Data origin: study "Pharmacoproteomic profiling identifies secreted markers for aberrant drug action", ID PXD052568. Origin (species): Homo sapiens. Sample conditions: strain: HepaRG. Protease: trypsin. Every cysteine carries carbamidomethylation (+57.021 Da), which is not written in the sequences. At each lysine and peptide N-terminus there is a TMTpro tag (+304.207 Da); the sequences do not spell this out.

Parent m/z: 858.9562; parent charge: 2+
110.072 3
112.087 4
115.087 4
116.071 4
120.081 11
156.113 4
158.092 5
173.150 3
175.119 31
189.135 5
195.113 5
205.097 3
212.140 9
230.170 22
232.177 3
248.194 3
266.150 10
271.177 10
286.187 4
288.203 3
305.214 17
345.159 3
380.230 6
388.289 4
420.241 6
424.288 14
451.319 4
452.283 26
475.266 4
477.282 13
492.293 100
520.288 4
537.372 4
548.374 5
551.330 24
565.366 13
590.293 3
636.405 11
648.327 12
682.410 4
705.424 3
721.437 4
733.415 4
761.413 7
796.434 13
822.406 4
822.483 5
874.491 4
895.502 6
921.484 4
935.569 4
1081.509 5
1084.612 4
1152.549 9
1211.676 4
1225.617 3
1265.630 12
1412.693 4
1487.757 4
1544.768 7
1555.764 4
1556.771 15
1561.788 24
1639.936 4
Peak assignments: 175.119 -> y_1, 288.203 -> y_2, 492.293 -> y_4, 822.406 -> y_7, 921.484 -> y_8, 1081.509 -> y_9, 1152.549 -> y_10, 1265.630 -> y_11, 452.283 -> b_1, 565.366 -> b_2, 636.405 -> b_3, 796.434 -> b_4, 895.502 -> b_5, 1225.617 -> b_8, 158.092 -> y_1-17, 271.177 -> y_2-17, 475.266 -> y_4-17, 590.293 -> y_5-17, 1412.693 -> b_10-17, 424.288 -> a_1, 537.372 -> a_2, 205.097 -> GF internal, 345.159 -> LAC internal, 112.087 -> imm. R-17, 120.081 -> imm. F, 305.214 -> whole tag
Peptide call: FLACVSQDGFLR, probability 99%
Modifications: only the fixed ones | Elemental formula: C71[13C]7H122N18[15N]2O21S | Calculated mass: 1715.8990 Da | Backbone bonds with an ion: 8 of 11 | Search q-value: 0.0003 | Protein match: WD repeat-containing protein 20 (WDR20, Q8TBZ3) | Protein positions: 234-245 | Protein's organism: Homo sapiens | Order taken from the database: S6-D8, G9-F10